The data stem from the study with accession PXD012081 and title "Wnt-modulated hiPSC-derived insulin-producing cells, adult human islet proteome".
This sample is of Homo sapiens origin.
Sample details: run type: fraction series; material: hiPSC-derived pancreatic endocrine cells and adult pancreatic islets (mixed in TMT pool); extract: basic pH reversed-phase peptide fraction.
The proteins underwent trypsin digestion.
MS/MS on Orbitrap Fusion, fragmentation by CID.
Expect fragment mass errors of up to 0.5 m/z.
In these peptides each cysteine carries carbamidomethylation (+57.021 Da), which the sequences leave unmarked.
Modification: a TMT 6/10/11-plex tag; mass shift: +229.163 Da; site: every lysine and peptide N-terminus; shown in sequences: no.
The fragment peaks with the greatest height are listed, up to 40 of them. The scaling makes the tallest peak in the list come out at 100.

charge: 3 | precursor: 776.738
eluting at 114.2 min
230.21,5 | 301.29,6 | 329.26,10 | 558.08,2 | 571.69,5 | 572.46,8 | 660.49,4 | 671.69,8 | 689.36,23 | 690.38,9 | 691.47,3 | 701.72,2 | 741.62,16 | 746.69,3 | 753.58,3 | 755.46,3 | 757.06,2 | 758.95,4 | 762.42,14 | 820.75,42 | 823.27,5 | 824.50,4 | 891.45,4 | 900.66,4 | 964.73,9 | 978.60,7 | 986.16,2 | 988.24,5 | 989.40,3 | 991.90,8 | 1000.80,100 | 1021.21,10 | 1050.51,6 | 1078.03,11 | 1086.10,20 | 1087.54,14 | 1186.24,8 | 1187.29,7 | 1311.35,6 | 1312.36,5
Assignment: VPSFYYRPTPSDCQLLR
Probability: 0.99
PTMs: only the fixed ones | Molecular formula: C103[13C]4H163N26[15N]O29S | Backbone bonds with an ion: 9 of 16 | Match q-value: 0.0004 | From protein: Arf-GAP with dual PH domain-containing protein 1 (ADAP1, O75689) | Residues: 89-105 | Measured neutral mass: 2327.192 Da | Order not fixed by the main ion series: P2-Y5, P8-T9, P10-D12, C13-Q14
Interpreted peaks: y(5) 689.36 | y(8) 988.24 | y(10) 1186.24 | y(11)(2+) 671.69 | y(16)(2+) 1000.80 | b(1) 329.26 | b(5) 823.27 | b(7)(2+) 571.69 | b(12)(2+) 820.75 | b(14)(2+) 964.73 | b(15)(2+) 1021.21 | b(16)(2+) 1078.03 | y(16)-NH3(2+) or y(16)-H2O(2+) 991.90 | y(5)+i 690.38 | y(8)+i 989.40 | y(10)+i 1187.29